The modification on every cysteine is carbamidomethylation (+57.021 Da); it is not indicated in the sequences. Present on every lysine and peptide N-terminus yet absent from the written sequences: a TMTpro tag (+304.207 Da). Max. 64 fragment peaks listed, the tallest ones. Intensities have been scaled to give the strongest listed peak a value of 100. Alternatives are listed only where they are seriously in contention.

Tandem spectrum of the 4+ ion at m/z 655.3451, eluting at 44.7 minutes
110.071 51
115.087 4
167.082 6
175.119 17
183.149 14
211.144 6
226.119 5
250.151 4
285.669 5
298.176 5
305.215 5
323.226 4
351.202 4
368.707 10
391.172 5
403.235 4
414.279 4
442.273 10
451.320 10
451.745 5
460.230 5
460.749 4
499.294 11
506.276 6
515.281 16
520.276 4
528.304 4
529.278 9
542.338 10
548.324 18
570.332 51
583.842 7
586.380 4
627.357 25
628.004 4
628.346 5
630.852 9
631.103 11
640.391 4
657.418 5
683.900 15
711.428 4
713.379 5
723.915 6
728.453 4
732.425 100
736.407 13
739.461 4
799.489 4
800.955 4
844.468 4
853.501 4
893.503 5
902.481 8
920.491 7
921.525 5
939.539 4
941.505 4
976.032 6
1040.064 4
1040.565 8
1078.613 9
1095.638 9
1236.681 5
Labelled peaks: y1+ +R at 175.119, y5+ at 586.380, y6+ +A at 657.418, y7+ +A at 728.453, y8+ +A at 799.489, y11+ +PQA at 1095.638, y11++ at 548.324, y12++ +A at 583.842, y13++ +S at 627.357, y14++ +I at 683.900, y15++ +P at 732.425, y16++ +H at 800.955, y17++ +S at 844.468, b1+ +H at 442.273, b2+ +G at 499.294, b2++ at 250.151, b3+ +A at 570.332, b3++ at 285.669, y6-NH3+ at 640.391, y7-NH3+ at 711.428, y9-NH3+ at 853.501, y11-NH3+ at 1078.613, y13-NH3+ at 1236.681, y15-NH3++ at 723.915, y20-H3PO4++ at 976.032, y22-H3PO4++ at 1040.064, b5-H3PO4+ at 736.407, b5-H3PO4++ at 368.707, b7-H3PO4+ at 920.491, b7-H3PO4++ at 460.749, b8-H3PO4++ at 529.278, b12-H3PO4++ at 713.379, a1+ at 414.279, a3+ at 542.338, prec-H3PO4++++ at 630.852, int PI-CO at 183.149, int PI at 211.144, int PQ at 226.119, int PIS at 298.176, imm H at 110.071, cleaved tag at 305.215, prec-H3PO4++++ isotope at 631.103, y22-H3PO4++ isotope at 1040.565
Peptide matches:
* HGAPS[+79.9663]PSHPISAPQAAAAAALRR (prob. 0.98)
PTMs: phosphorylation on S5 | Elemental formula: C104[13C]7H182N35[15N]2O34P | Mass error: -1.9 ppm | Intensity explained: 82% | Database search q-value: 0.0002 | Protein's organism: Homo sapiens | Neutral mass: 2617.351 Da | Order not fixed by the main ion series: P4-P6, P13-A15, A19-R22

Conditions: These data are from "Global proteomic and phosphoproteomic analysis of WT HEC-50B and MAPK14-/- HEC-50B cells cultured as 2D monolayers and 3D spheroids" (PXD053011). Sample organism: Homo sapiens. Recorded for this sample: strain: HEC-50B; material: cells; time: 12 days culture; extract: phosphopeptides (Fe-NTA enrichment); mixed conditions: wild type and MAPK14 knockout, 2D monolayer and 3D spheroid; fraction: 4. Digest: trypsin. Peptides were fragmented with HCD and the spectra were recorded on Orbitrap Exploris 480.